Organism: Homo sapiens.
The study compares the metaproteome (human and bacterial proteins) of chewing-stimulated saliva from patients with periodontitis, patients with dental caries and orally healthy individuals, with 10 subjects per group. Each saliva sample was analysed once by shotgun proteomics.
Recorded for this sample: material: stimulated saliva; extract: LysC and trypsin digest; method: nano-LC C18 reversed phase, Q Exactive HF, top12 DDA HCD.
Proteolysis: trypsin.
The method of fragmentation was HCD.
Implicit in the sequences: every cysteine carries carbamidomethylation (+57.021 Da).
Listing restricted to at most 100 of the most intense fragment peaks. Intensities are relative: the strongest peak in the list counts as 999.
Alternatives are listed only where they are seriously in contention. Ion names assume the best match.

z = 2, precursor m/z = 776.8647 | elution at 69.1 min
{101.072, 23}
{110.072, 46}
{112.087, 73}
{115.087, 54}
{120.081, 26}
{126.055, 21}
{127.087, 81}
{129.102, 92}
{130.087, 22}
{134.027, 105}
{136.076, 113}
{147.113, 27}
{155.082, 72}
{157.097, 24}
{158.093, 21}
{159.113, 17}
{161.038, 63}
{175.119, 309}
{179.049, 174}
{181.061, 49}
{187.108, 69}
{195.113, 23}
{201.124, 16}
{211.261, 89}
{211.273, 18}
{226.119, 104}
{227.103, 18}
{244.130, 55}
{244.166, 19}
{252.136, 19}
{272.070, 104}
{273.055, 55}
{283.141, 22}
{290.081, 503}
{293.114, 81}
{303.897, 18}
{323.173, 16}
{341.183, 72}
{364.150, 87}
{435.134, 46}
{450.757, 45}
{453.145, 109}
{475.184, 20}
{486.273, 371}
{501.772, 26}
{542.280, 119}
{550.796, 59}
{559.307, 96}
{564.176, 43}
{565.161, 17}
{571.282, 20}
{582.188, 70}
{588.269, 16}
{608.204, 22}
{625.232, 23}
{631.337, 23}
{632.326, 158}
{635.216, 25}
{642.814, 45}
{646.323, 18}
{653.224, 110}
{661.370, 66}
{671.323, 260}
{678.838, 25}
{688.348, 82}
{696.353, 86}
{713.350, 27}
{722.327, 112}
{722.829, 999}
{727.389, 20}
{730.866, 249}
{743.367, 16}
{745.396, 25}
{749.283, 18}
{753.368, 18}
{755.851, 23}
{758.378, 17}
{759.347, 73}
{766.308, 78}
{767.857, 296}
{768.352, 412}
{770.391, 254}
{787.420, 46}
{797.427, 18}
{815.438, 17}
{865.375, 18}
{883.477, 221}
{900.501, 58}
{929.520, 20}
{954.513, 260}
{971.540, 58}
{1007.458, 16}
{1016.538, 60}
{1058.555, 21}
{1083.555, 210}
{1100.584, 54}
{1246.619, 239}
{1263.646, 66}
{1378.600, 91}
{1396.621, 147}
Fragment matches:
* 175.119 = y1+
* 559.307 = y4+
* 688.348 = y5+
* 787.420 = y6+
* 900.501 = y7+
* 450.757 = y7++
* 971.540 = y8+
* 486.273 = y8++
* 1100.584 = y9+
* 550.796 = y9++
* 1263.646 = y10+
* 632.326 = y10++
* 290.081 = b2+
* 453.145 = b3+
* 582.188 = b4+
* 653.224 = b5+
* 766.308 = b6+
* 865.375 = b7+
* 1378.600 = b11+
* 158.093 = y1-NH3+
* 542.280 = y4-NH3+
* 671.323 = y5-NH3+
* 770.391 = y6-NH3+
* 883.477 = y7-NH3+
* 954.513 = y8-NH3+
* 1083.555 = y9-NH3+
* 1246.619 = y10-NH3+
* 272.070 = b2-H2O+
* 273.055 = b2-NH3+
* 435.134 = b3-H2O+
* 564.176 = b4-H2O+
* 565.161 = b4-NH3+
* 635.216 = b5-H2O+
* 749.283 = b6-NH3+
* 625.232 = a5+
* 767.857 = prec-H2O++
* 768.352 = prec-NH3++
* 293.114 = internal-Q[Deamidated]Y
* 364.150 = internal-YEA
* 112.087 = Imm-R-NH3
* 136.076 = Imm-Y
Hits:
* CQ[Deamidated]YEALVENNRR (near certain)
Modified residues: deamidation on Q2 | Bond coverage: 8 of 11 | Source protein: Keratin, type I cuticular Ha6 (KRT36, O76013) | Location: 267-278 | Protein's organism: Homo sapiens | Measured neutral mass: 1551.715 Da